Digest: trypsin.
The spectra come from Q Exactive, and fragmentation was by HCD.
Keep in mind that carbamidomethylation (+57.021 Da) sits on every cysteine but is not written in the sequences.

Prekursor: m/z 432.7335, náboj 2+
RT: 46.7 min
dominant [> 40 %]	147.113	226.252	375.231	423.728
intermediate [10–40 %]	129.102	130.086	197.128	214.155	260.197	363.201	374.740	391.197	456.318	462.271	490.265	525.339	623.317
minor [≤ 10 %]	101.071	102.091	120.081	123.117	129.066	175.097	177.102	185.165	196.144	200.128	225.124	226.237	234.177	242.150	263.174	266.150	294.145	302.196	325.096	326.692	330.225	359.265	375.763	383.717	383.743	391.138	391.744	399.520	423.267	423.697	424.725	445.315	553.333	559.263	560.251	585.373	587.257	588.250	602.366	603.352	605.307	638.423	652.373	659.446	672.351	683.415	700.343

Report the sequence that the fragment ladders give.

The precursor has m/z 432.7335 and charge 2+, which gives a neutral mass of 863.452 Da.

The y ions, taken from the C-terminus, build up from water plus a proton (19.018):
y1 147.113: +128.095 = K
y2 260.197: +113.084 = L/I
y3 359.265: +99.068 = V
y4 456.318: +97.053 = P
y5 623.317: +166.999 = S(+79.97)
From the last y ion up to MH+: 241.14 = maybe L/I + Q; order not shown

The steps fix [gap 241.14]S(ph)PVLK, where a mass stands for residues that they leave open. L = Leu or Ile.

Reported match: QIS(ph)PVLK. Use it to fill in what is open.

241.14 = QI (calculated 241.143)
Whole peptide: calculated 863.452 Da, measured 863.452.

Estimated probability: 0.99
Peak annotations: y1 147.11, y2 260.20, y3 359.27, y4 456.32, y5 623.32, b2 242.15, y1-H2O 129.10, y1-NH3 130.09, y5-H3PO4 525.34, y5-H2O 605.31, y5-H3PO4 2+ 263.17, y6-H3PO4 638.42, b2-NH3 225.12, b3-H2O 391.14, b5-H2O 587.26, b6-H2O 700.34, a1 101.07, a2 214.16, precursor-H3PO4 2+ 383.74, precursor-H2O 2+ 423.73, internal-PV 197.13